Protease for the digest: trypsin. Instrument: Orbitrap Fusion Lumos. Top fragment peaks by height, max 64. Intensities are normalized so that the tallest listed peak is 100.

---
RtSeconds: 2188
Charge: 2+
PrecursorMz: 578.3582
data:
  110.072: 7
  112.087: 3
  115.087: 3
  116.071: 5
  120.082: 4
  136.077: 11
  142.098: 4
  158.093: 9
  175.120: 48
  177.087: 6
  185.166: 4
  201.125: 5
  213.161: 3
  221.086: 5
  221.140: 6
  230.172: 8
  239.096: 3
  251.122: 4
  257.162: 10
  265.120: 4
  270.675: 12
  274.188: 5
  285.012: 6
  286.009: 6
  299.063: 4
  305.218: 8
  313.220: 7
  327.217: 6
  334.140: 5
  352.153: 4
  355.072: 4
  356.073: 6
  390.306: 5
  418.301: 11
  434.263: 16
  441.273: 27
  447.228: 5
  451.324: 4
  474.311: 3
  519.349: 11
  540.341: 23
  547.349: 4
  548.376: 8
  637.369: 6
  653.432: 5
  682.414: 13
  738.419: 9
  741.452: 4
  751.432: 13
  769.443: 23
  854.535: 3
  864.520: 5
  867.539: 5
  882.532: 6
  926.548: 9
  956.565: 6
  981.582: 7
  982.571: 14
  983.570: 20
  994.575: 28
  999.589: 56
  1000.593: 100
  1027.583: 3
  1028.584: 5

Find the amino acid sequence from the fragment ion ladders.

Precursor record: m/z 578.3582 | charge 2+ | neutral mass 1154.702 Da.

Stepping through the y ions from the C-terminus, beginning from water plus a proton (19.018):
y1 175.120: +156.102 = R
y2 274.188: +99.068 = V
y4 474.311: +200.123 = perhaps L/I + S, or T + V (order unknown)
y5 637.369: +163.058 = Y
y6 738.419: +101.050 = T
Subtracting the last y ion from MH+: 417.29 = L/I with the terminal +304.21

b ions read from the N-terminal end; the starting point is a proton (1.007):
b1 418.301: +417.294 = L/I with the terminal +304.21
b2 519.349: +101.048 = T
b3 682.414: +163.065 = Y
b4 769.443: +87.029 = S
b5 882.532: +113.089 = L/I
Beyond the last b ion, up to the whole peptide (MH+, less water): 255.17 = perhaps R + V (order unknown)

The match is the peptide [TMTpro]-LTYSIVR. Its calculated mass is 1154.698 Da. The ladders do not distinguish L from I.

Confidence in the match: very strong, 99%
Peak labels: 112.087 (imm R-NH3); 136.077 (imm Y); 158.093 (y1-NH3); 175.120 (y1); 257.162 (y2-NH3); 274.188 (y2); 305.218 (whole tag); 334.140 (TYS-H2O internal); 352.153 (TYS internal); 390.306 (a1); 418.301 (b1); 474.311 (y4); 519.349 (b2); 637.369 (y5); 682.414 (b3); 738.419 (y6); 741.452 (a4); 751.432 (b4-H2O); 769.443 (b4); 854.535 (a5); 864.520 (b5-H2O); 882.532 (b5)